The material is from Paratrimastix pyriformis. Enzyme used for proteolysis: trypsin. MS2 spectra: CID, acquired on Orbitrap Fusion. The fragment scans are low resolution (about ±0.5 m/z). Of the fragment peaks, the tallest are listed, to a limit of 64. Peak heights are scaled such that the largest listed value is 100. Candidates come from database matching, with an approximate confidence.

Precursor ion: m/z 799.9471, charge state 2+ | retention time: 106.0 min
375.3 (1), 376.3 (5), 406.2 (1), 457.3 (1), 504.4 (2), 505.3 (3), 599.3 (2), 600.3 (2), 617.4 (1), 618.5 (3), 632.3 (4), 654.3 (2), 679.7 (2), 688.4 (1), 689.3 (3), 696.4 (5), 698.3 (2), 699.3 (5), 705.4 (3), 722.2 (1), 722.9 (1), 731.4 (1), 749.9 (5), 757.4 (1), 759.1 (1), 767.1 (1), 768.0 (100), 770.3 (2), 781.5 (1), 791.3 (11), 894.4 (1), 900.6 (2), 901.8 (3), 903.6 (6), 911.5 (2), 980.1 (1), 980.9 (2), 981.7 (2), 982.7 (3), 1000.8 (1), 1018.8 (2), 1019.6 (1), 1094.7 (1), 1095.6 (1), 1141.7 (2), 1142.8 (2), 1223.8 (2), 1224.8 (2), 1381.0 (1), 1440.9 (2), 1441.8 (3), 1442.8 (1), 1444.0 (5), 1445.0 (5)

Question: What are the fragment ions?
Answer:
791.3,precursor-H2O^2+
903.6,y(6)
696.4,b(4)
376.3,y(1)
505.3,y(2)
618.5,y(3)
705.4,y(4)
1018.8,y(7)
600.3,y(3)-H2O

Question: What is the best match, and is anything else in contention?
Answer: [TMT6plex]-GFM[Oxidation]DVVSIEK[TMT6plex]
ID confidence: confident, 99%

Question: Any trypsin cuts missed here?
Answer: No, none.

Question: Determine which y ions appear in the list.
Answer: y1, y2, y3, y4, y6 and y7.

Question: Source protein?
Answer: 40S ribosomal protein S4 (PAPYR_1724, A0ABQ8UVP0), residues 85 to 94.